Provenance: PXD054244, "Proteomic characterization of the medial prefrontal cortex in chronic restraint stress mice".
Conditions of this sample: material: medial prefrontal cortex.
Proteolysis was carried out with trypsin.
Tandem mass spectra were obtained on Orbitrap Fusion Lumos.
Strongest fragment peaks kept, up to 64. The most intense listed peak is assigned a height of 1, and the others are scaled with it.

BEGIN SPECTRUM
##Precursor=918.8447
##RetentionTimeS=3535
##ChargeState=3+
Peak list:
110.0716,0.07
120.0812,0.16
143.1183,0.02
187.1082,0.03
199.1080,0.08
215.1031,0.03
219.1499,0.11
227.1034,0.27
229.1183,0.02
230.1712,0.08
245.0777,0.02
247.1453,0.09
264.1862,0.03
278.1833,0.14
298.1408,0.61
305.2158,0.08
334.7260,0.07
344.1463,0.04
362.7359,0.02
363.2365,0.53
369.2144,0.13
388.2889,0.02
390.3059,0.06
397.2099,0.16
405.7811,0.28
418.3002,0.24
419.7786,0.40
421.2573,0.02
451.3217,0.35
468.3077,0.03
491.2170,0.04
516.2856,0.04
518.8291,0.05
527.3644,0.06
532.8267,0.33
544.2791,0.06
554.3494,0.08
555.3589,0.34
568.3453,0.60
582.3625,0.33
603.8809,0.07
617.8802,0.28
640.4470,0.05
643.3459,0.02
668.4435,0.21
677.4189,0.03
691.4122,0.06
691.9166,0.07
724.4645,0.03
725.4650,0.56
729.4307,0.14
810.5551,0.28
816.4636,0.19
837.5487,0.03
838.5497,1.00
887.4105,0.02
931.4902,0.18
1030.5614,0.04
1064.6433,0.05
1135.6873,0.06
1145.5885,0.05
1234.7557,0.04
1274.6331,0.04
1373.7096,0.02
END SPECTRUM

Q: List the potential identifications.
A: [+304.2071]-LHLGIPEAVFVEDVDSFMK[+304.2071], 0.99

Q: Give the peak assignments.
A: 110.0716 = immonium H, 120.0812 = immonium F, 187.1082 = internal DV-CO, 199.1080 = internal PE-CO, 215.1031 = internal DV, 219.1499 = internal VF-CO, 227.1034 = internal PE, 229.1183 = internal VE, 245.0777 = internal ED, 247.1453 = internal VF, 278.1833 = b2++, 298.1408 = internal PEA, 305.2158 = tag ion, 334.7260 = b3++, 344.1463 = internal VED, 363.2365 = b4++, 390.3059 = a1, 397.2099 = internal GIPE, 418.3002 = b1, 419.7786 = b5++, 421.2573 = internal HLGI, 451.3217 = y1, 468.3077 = b6++, 491.2170 = internal FVED, 527.3644 = a2, 532.8267 = b7++, 544.2791 = internal PEAVF, 555.3589 = b2, 568.3453 = b8++, 582.3625 = y2, 617.8802 = b9++, 640.4470 = a3, 643.3459 = internal PEAVFV, 668.4435 = b3, 691.4122 = b10++, 691.9166 = b10++ iso1, 725.4650 = b4, 729.4307 = y3, 810.5551 = a5, 816.4636 = y4, 838.5497 = b5, 931.4902 = y5, 1030.5614 = y6, 1064.6433 = b7, 1135.6873 = b8, 1145.5885 = y7, 1234.7557 = b9, 1274.6331 = y8, 1373.7096 = y9

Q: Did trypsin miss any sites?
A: Count: 0.